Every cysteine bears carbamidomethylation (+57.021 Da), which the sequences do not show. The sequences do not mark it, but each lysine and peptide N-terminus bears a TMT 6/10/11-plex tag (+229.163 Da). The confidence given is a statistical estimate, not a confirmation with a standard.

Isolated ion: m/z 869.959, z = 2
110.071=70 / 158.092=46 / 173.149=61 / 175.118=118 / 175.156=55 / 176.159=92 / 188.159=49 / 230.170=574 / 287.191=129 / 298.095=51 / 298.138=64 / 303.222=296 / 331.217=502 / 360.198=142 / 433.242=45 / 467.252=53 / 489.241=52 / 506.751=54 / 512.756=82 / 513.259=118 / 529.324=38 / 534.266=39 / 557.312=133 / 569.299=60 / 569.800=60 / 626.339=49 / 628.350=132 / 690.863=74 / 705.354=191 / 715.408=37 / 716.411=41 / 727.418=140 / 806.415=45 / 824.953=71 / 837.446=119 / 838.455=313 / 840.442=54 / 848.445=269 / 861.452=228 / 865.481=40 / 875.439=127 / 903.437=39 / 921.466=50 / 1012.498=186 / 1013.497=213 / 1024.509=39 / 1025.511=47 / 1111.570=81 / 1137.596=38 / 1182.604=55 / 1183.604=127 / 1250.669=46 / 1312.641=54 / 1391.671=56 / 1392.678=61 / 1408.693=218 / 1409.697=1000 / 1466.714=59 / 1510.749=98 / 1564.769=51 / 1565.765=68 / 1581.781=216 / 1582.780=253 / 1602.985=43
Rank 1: TPEAVHCLLEQGR (high, 99%)
Mods: only the fixed ones; Explained intensity: 50%; Bond coverage: 10 of 12; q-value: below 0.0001; Protein match: Fatty acid synthase (FASN, A0ABI7YDG3); Position in protein: 583-595; Taxon: Felis catus; Observed mass: 1737.903 Da; Order taken from the database: P2-E3, Q11-G12
Fragment annotation:
- 110.071: imm. H
- 158.092: y_1-NH3
- 175.118: y_1
- 230.170: intact tag
- 298.138: int. PEA
- 303.222: a_1
- 331.217: b_1
- 360.198: y_3
- 489.241: y_4
- 506.751: y_8^2
- 512.756: b_7^2
- 529.324: a_3
- 534.266: int. PEAVH
- 557.312: b_3
- 569.299: b_8^2
- 569.800: b_8^2 M+1
- 628.350: b_4
- 715.408: y_6
- 727.418: b_5
- 861.452: p-NH3^2
- 875.439: y_7
- 1012.498: y_8
- 1013.497: y_8 M+1
- 1024.509: b_7
- 1025.511: b_7 M+1
- 1111.570: y_9
- 1137.596: b_8
- 1182.604: y_10
- 1250.669: b_9
- 1391.671: y_12-NH3
- 1392.678: y_12-NH3 M+1
- 1408.693: y_12

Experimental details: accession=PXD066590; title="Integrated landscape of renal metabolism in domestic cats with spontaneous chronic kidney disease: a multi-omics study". organism=Felis catus. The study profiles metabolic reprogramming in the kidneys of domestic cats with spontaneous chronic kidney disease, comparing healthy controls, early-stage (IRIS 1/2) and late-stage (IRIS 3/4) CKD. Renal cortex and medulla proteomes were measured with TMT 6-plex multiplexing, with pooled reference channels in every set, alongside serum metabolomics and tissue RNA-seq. The sample: material: kidney cortex. Proteolytic enzyme: trypsin. Which instrument? Orbitrap Fusion Lumos.